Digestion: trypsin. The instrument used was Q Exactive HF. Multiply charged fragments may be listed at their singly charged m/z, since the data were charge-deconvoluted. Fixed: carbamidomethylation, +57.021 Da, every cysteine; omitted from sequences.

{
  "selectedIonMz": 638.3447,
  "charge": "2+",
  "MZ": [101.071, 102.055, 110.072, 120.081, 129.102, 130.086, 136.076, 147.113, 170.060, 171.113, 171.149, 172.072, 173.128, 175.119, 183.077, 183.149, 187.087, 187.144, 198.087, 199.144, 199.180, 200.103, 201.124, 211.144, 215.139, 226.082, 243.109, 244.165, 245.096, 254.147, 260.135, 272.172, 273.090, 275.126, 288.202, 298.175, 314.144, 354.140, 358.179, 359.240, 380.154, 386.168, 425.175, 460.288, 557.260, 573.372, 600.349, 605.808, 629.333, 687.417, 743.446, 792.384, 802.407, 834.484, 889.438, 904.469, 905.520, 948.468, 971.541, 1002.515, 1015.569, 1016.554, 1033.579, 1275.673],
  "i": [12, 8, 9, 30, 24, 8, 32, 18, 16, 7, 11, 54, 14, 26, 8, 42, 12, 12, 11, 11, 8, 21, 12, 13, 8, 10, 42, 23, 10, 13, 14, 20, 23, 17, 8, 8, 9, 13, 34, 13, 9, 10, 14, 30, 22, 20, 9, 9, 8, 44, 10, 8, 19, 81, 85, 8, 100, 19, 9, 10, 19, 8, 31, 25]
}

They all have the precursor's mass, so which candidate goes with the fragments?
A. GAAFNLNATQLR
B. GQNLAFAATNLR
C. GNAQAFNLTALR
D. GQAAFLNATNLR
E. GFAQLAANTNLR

C, which is GNAQAFNLTALR. Matching b and y ions: 3 for A, 2 for B, 11 for C, 2 for D and 2 for E.

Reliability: secure, 99%
Peaks accounted for: 101.071 imm. Q | 120.081 imm. F | 172.072 b2 | 175.119 y1 | 187.144 internal LT-CO | 200.103 internal AQ | 215.139 internal LT | 226.082 b3-NH3 | 243.109 b3 | 288.202 y2 | 314.144 internal NAQ | 354.140 b4-NH3 | 359.240 y3 | 425.175 b5-NH3 | 460.288 y4 | 573.372 y5 | 629.333 precursor-H2O++ | 687.417 y6 | 834.484 y7 | 905.520 y8 | 1015.569 y9-H2O | 1016.554 y9-NH3 | 1033.579 y9 | 1275.673 precursor